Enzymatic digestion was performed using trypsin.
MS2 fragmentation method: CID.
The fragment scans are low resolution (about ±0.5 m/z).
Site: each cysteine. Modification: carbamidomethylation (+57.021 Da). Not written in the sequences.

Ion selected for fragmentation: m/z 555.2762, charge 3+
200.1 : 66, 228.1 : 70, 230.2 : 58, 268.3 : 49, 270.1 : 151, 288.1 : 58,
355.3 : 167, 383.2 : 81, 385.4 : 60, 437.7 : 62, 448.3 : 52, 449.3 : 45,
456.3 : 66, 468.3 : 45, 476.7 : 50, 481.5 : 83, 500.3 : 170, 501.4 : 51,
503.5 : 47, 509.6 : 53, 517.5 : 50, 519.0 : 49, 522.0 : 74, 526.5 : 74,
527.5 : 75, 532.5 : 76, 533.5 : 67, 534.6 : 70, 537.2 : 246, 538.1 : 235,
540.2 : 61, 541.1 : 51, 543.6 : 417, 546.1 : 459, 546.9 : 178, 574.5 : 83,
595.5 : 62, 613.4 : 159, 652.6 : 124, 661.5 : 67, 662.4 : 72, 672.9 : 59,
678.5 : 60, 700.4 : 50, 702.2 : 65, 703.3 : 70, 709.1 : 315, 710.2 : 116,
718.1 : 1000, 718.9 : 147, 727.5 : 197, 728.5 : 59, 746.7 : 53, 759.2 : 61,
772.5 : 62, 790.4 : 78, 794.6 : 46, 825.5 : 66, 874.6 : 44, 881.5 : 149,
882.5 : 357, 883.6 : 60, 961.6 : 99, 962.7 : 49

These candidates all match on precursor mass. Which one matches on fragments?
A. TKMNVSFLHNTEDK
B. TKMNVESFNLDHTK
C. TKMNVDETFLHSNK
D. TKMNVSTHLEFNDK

Answer: B

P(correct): 99%
Fragment annotation:
* 385.4 = y3+
* 481.5 = y8++
* 500.3 = y4+
* 501.4 = y4+ iso1
* 526.5 = b9++
* 546.1 = y9++
* 574.5 = b5+
* 613.4 = y5+
* 652.6 = y11++
* 709.1 = b12++
* 718.1 = y12++
* 727.5 = y6+
* 728.5 = y6+ iso1
* 874.6 = y7+
* 961.6 = y8+
* 962.7 = y8+ iso1